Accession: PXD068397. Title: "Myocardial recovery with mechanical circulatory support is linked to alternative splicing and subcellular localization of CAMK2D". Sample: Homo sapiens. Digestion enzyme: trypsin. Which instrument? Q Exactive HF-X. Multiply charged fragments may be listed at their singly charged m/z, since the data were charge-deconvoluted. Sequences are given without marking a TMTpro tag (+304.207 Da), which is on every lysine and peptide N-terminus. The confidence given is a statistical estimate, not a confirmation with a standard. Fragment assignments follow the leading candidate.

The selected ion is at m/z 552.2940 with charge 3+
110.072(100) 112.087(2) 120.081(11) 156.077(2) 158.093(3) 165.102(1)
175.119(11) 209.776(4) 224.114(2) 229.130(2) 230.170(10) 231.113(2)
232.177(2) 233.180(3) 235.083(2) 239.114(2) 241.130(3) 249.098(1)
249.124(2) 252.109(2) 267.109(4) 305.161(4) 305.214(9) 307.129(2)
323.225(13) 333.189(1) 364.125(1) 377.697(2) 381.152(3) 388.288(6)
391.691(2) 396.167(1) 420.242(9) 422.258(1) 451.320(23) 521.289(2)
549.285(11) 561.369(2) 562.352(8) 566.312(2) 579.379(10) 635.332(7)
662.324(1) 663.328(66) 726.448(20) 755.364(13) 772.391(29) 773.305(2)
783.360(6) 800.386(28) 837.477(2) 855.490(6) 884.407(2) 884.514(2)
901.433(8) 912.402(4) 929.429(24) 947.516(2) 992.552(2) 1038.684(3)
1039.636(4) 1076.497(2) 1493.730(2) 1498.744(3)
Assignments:
451.320 y(1)+
579.379 y(2)+
726.448 y(3)+
855.490 y(4)+
992.552 y(5)+
420.242 b(1)+
549.285 b(2)+
663.328 b(3)+
800.386 b(4)+
929.429 b(5)+
1076.497 b(6)+
561.369 y(2)-H2O+
562.352 y(2)-NH3+
837.477 y(4)-H2O+
783.360 b(4)-NH3+
391.691 b(4)-H2O++
912.402 b(5)-NH3+
521.289 a(2)+
635.332 a(3)+
772.391 a(4)+
901.433 a(5)+
224.114 int. NH-CO
239.114 int. HE-CO
249.098 int. HE-H2O
252.109 int. NH
267.109 int. HE
381.152 int. ENH
110.072 immonium H
120.081 immonium F
305.214 cleaved tag
Top hit: DENHEFQK, secure, 99%
Modifications: only the fixed ones | Monoisotopic mass: 1653.8608 Da | Precursor mass error: -0.4 ppm | Share of listed intensity explained: 78% | Backbone bonds with an ion: 7 of 7 | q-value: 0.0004 | Protein: Guanylate-binding protein 4 (GBP4, Q96PP9) | Protein positions: 389-396 | Precursor neutral mass: 1653.860 Da